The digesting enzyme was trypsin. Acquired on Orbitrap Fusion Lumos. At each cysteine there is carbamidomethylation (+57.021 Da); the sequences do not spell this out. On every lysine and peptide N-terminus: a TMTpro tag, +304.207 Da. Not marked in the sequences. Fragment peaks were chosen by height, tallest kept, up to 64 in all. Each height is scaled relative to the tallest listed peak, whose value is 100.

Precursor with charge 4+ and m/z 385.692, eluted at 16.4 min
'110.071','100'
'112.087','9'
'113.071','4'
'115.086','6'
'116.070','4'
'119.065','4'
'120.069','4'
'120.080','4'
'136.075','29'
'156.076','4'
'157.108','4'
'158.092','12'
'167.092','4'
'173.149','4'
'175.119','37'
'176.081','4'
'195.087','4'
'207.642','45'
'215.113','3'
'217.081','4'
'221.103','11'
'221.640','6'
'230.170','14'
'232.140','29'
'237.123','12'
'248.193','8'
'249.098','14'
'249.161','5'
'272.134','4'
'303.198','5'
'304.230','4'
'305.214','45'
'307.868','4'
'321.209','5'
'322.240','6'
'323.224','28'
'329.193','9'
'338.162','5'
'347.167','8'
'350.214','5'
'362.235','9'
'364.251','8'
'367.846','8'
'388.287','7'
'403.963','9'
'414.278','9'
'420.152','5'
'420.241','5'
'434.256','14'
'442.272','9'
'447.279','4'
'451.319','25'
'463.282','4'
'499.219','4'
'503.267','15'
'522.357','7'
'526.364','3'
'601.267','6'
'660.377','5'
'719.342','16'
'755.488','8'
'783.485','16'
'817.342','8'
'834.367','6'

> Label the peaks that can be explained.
{"175.12": "y1", "232.14": "y2", "347.17": "y3", "503.27": "y4", "719.34": "y6", "834.37": "y7", "499.22": "y8(2+)", "442.27": "b1", "221.64": "b1(2+)", "157.11": "y1-H2O", "158.09": "y1-NH3", "215.11": "y2-NH3", "601.27": "y5-NH3", "817.34": "y7-NH3", "414.28": "a1", "217.08": "internal DT", "272.13": "internal DR", "110.07": "immonium H", "112.09": "immonium R-NH3", "136.08": "immonium Y", "305.21": "cleaved tag"}

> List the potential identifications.
HTYDTDRDGR
Certainty: firm, 99%

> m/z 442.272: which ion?
You are looking at b1 at m/z 442.272, which corresponds to the first residue (H), charge 1+.

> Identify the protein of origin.
Reticulocalbin-3 (Rcn3, Q8BH97), residues 123 to 132.

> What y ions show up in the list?
y1, y2, y3, y4, y6, y7 and y8.